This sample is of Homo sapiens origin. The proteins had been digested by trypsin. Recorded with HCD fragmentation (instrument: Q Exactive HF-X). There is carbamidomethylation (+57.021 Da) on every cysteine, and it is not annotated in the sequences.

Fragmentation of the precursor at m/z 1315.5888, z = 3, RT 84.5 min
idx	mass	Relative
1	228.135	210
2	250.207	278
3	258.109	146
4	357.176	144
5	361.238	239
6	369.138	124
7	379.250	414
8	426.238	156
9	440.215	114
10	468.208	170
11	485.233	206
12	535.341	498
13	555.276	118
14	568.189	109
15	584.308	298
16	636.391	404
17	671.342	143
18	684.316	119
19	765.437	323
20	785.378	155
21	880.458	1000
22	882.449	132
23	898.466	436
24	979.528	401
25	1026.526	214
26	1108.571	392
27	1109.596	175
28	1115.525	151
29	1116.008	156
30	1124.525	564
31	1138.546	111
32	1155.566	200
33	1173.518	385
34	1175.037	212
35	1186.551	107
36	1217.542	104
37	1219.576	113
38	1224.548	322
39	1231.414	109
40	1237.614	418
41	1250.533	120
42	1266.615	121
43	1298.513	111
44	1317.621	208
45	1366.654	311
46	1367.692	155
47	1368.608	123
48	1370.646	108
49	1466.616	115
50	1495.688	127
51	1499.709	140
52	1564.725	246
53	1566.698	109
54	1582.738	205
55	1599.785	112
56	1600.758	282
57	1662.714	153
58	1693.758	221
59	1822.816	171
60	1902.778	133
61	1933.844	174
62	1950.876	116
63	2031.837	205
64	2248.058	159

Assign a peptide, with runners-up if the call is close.
VQGEAVSNIQENTQTPTVQEES(ph)EEEEVDETGVEVK(+4)
Estimated probability: 0.98

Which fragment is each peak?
{"b2": 228.135, "y2": 250.207, "QE internal": 258.109, "VQE internal": 357.176, "y3-H2O": 361.238, "y3": 379.250, "PTVQ internal": 426.238, "b5-NH3": 468.208, "b5": 485.233, "y5": 535.341, "PTVQE internal": 555.276, "b6": 584.308, "y6": 636.391, "b7": 671.342, "y7": 765.437, "b8": 785.378, "y8": 880.458, "b9": 898.466, "y9": 979.528, "b10": 1026.526, "y10": 1108.571, "y20-H3PO4^2": 1124.525, "b11-NH3": 1138.546, "b11": 1155.566, "y20^2": 1173.518, "y21-H3PO4^2": 1175.037, "y11": 1237.614, "y12": 1366.654, "b13": 1370.646, "y13": 1495.688, "y14-H3PO4": 1564.725, "b15-NH3": 1582.738, "b15": 1599.785, "y14": 1662.714, "y15-H3PO4": 1693.758, "y16-H3PO4": 1822.816, "y16-H2O": 1902.778, "y17-H3PO4": 1950.876, "y17-NH3": 2031.837, "y20-H3PO4": 2248.058}

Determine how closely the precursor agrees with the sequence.
Taking 1315.5913 as the calculated m/z, the error equals -1.9 ppm.

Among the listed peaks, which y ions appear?
y2, y3, y5, y6, y7, y8, y9, y10, y11, y12, y13, y14 and y20.

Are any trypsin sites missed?
Missed cleavages: none.